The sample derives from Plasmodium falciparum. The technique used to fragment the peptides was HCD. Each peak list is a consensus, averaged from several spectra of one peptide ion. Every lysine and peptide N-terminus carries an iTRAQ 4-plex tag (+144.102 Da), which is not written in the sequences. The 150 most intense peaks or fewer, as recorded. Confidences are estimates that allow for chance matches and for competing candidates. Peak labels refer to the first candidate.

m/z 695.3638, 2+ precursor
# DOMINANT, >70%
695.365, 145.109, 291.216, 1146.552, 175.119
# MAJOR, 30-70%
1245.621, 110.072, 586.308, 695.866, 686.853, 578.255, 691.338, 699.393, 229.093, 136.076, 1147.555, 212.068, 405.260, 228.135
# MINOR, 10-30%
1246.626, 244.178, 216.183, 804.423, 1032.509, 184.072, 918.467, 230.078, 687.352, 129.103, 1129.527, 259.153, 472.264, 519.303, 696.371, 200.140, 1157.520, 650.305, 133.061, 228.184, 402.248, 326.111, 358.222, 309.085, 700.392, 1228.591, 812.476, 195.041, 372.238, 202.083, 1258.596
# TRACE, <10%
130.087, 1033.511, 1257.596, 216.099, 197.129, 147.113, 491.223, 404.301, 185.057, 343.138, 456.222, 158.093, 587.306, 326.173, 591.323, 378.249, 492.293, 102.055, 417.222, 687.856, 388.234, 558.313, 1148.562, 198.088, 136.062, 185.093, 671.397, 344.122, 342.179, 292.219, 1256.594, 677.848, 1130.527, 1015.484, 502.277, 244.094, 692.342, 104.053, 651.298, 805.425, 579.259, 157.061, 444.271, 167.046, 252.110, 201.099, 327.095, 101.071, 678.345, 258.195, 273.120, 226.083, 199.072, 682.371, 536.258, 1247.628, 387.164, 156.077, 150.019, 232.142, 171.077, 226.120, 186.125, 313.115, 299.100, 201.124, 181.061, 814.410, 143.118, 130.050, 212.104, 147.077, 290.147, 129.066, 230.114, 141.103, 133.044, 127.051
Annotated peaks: y1 +R at 175.119 | y2 +D at 290.147 | y4 +SN at 491.223 | y5 +S at 578.255 | y6 +I at 691.338 | y7 +L at 804.423 | y8 +N at 918.467 | y9 +N at 1032.509 | y10 +N at 1146.552 | b1 +V at 244.178 | b2 +N at 358.222 | b3 +N at 472.264 | b4 +N at 586.308 | b5 +L at 699.393 | b6 +I at 812.476 | y1-17 at 158.093 | y2-17 at 273.120 | y3-17 at 387.164 | y9-17 at 1015.484 | y10-17 at 1129.527 | b5-17 at 682.371 | a1 at 216.183 | a3 at 444.271 | a4 at 558.313 | a5 at 671.397 | precursor-17(2+) at 686.853 | precursor(2+) at 695.365 | int NNL at 342.179 | int NNN at 343.138 | int NNNL at 456.222 | whole tag at 145.109 | y5+i at 579.259 | b4+i at 587.306 | precursor-17(2+)+i at 687.352 | precursor-17(2+)+2i at 687.856 | y6+i at 692.342 | precursor(2+)+i at 695.866 | precursor(2+)+2i at 696.371 | b5+i at 700.392 | y7+i at 805.425 | y9+i at 1033.511 | y10-17+i at 1130.527 | y10+i at 1147.555 | y10+2i at 1148.562
Candidates: {"VNNNLISSNDR": 0.99}
Chemical formula: C53[13C]3H96N19[15N]O21
Matched intensity: 51%
Cleavages seen: 9 of 10
Stretches of unproven order: S8-N9